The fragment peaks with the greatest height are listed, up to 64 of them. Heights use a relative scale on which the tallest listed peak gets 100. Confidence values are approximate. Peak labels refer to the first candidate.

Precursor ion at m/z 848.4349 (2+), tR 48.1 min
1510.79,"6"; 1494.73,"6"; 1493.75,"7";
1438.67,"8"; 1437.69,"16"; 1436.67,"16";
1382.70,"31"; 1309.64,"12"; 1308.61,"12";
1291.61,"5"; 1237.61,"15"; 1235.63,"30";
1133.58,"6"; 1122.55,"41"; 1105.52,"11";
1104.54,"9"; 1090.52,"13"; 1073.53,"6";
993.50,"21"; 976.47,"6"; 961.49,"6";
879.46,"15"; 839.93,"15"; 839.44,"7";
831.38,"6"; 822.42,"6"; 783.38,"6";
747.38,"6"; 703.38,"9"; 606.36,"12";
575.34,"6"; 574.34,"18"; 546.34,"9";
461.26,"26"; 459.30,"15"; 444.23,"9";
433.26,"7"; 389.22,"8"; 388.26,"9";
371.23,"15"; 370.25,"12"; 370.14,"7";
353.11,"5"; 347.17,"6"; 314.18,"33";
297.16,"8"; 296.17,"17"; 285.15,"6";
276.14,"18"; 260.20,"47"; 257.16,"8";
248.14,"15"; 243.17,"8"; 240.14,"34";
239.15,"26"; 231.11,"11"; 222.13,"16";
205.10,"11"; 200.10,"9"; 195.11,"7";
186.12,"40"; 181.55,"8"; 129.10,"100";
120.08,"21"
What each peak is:
  260.20 y2
  388.26 y3
  459.30 y4
  606.36 y5
  879.46 y8
  993.50 y9
  1122.55 y10
  1235.63 y11
  1382.70 y12
  186.12 b2
  314.18 b3
  461.26 b4
  574.34 b5
  703.38 b6
  961.49 b9
  1090.52 b10
  1237.61 b11
  1308.61 b12
  1436.67 b13
  243.17 y2-17
  370.25 y3-18
  371.23 y3-17
  976.47 y9-17
  1104.54 y10-18
  1105.52 y10-17
  1493.75 y13-17
  296.17 b3-18
  297.16 b3-17
  444.23 b4-17
  1291.61 b12-17
  433.26 a4
  546.34 a5
  839.44 precursor-18^2+
  839.93 precursor-17^2+
  200.10 internal AQ
  248.14 internal QF-28
  257.16 internal KQ
  276.14 internal QF
  347.17 internal FAQ
  389.22 internal QFI
  120.08 imm. F
Peptide: GKQFIENGSEFAQKL (secure)
Modifications: none
Elemental formula: C76H118N20O24
Theoretical neutral mass: 1694.8628 Da
Intensity explained: 66%
Bond coverage: 11 of 14
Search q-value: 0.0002
Taxon: Homo sapiens
Observed mass: 1694.855 Da

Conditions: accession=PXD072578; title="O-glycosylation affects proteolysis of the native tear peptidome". Derived from Homo sapiens. The sample: material: tear fluid; extract: endogenous peptides (10 kDa filtrate). No digest: the peptides were measured without adding a protease. Data were collected with HCD fragmentation on Orbitrap Eclipse.